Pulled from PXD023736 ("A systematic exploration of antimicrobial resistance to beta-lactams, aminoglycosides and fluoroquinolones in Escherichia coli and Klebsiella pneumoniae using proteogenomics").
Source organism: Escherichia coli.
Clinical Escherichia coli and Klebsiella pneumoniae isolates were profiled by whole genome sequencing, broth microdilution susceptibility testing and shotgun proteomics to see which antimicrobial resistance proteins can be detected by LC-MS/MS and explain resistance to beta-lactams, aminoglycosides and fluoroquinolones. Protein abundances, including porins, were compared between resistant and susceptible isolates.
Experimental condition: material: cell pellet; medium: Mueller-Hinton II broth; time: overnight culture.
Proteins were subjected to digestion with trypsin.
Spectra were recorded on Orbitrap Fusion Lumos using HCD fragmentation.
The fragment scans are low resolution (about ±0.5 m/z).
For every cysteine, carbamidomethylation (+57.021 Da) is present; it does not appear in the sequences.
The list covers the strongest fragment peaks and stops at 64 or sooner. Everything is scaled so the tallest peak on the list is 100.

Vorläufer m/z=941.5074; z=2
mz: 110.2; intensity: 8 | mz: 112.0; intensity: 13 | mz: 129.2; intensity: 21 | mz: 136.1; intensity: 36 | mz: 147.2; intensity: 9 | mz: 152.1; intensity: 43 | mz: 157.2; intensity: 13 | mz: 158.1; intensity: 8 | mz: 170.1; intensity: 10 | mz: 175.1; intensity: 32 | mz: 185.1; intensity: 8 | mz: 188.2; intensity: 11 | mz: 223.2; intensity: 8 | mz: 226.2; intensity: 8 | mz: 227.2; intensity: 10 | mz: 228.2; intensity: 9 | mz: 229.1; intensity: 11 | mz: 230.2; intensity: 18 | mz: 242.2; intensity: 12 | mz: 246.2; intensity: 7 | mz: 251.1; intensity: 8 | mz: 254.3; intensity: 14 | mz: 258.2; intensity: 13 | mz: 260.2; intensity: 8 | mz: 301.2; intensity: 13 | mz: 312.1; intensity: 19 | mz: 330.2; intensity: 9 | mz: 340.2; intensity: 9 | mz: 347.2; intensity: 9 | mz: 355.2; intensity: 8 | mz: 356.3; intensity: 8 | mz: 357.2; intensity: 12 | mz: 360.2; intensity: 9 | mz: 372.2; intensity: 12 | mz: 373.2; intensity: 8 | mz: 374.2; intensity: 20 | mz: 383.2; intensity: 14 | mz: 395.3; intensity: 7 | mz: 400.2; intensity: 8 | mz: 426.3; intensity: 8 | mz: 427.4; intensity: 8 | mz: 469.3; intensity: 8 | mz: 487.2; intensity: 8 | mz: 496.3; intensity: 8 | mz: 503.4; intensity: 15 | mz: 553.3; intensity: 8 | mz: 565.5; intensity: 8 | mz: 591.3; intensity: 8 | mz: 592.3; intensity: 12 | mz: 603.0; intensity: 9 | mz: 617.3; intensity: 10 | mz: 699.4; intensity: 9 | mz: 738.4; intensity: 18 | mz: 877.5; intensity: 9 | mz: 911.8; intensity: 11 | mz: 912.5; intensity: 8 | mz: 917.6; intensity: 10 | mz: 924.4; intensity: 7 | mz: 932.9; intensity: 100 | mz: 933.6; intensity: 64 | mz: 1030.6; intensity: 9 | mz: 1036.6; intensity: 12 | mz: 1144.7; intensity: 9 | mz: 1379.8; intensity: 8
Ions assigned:
  175.1 y1
  246.2 y2
  374.2 y3
  503.4 y4
  1030.6 y9
  1144.7 y10
  254.3 b2
  383.2 b3
  496.3 b4
  738.4 b6
  1036.6 b9
  1379.8 b12
  157.2 y1-H2O
  229.1 y2-NH3
  357.2 y3-NH3
  591.3 b5-H2O
  592.3 b5-NH3
  129.2 a1
  226.2 a2
  355.2 a3
  932.9 precursor-H2O++
Peptide call: RPELLENLALTEEQAR (confidence 0.99)
Calculated mass: 1880.9956 Da
Precursor error: +2.5 ppm
Matched intensity: 40%
Backbone bonds with an ion: 10 of 15
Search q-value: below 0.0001
Measured neutral mass: 1881.000 Da
Order not shown by the fragments: R1-P2, L5-E6, L8-A9, L10-E12